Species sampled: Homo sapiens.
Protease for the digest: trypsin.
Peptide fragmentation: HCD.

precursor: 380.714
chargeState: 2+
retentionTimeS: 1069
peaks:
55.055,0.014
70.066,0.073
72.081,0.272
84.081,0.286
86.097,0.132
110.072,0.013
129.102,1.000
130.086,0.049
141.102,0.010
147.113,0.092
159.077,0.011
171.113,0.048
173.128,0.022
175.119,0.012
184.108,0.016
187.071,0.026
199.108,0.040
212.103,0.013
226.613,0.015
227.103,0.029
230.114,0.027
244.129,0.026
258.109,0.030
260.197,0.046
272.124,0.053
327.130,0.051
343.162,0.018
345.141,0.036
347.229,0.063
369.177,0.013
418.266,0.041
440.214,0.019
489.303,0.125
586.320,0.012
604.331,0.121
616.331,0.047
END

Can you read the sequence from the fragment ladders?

Precursor m/z = 380.714, charge = 2+, neutral mass = 759.413 Da.

Stepping through the y ions from the C-terminus, beginning from water plus a proton (19.018):
y1 147.113: +128.095 = K
y2 260.197: +113.084 = L/I
y3 347.229: +87.032 = S
y4 418.266: +71.037 = A
y5 489.303: +71.037 = A
y6 604.331: +115.028 = D
Going from the last y ion to the whole peptide (MH+): 156.09 = V with the terminal +57.02

b ladder, read from the N-terminal end, beginning with a proton (1.007):
b2 272.124: +271.117 = a gap that could be D + R
b3 343.162: +71.038 = A

We match the spectrum to [Carbamidomethyl]-VDAASLK, calculated mass 759.413 Da. These steps cannot tell L from I.

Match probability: 85%
Ion assignments:
72.081,immonium V
84.081,immonium K-NH3
86.097,immonium L/I
129.102,a1+
130.086,y1-NH3+
147.113,y1+
159.077,int. AS
187.071,int. DA
212.103,int. AAS-H2O
230.114,int. AAS
244.129,a2+
258.109,int. DAA
260.197,y2+
272.124,b2+
343.162,b3+
345.141,int. DAAS
347.229,y3+
418.266,y4+
489.303,y5+
586.320,y6-H2O+
604.331,y6+